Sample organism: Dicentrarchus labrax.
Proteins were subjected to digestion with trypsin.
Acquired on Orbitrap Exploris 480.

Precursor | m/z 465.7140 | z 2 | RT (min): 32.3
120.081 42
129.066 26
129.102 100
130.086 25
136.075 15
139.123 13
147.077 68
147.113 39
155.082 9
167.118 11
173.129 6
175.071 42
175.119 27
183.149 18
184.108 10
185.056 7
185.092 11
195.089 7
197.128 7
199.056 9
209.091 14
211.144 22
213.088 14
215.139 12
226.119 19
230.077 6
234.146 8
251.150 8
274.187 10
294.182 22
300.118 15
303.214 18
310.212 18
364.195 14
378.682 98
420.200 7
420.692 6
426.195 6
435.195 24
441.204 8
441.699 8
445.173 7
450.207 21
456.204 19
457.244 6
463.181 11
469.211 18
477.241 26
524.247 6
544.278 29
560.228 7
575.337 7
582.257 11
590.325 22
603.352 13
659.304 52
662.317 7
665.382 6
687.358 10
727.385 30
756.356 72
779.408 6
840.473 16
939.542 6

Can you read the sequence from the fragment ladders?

The uncharged mass of the precursor at m/z 465.7140 (2+) is 929.413 Da.

y series, read from the C-terminus, beginning at water plus a proton (19.018):
y1 147.113: +128.095 = K
y2 294.182: +147.069 = F
y3 457.244: +163.062 = Y
y4 544.278: +87.034 = S
y5 659.304: +115.026 = D
y6 756.356: +97.052 = P
Subtract the last y ion from the whole peptide (MH+): 174.06 = maybe S + S

That gives <174.06>PDSYFK; these steps do not settle the rest.

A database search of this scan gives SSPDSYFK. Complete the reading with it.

The gap of 174.06 is SS, calculated 174.064.
Whole peptide: calculated 929.413 Da, measured 929.413.

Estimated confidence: 0.99
Fragment matches: 147.113 [y_1], 294.182 [y_2], 457.244 [y_3], 544.278 [y_4], 659.304 [y_5], 756.356 [y_6], 378.682 [y_6 2+], 175.071 [b_2], 129.102 [y_1-H2O], 130.086 [y_1-NH3], 147.077 [a_2], 185.092 [internal-SP], 213.088 [internal-PD], 300.118 [internal-SPD], 463.181 [internal-PDSY], 120.081 [imm. F], 136.075 [imm. Y]
Further peaks fit a co-eluting peptide: DKPLVIHLGGTSR, 3+, precursor 464.94. Ions: 175.119 [y_1], 477.241 [y_5], 590.325 [y_6], 727.385 [y_7], 840.473 [y_8], 939.542 [y_9]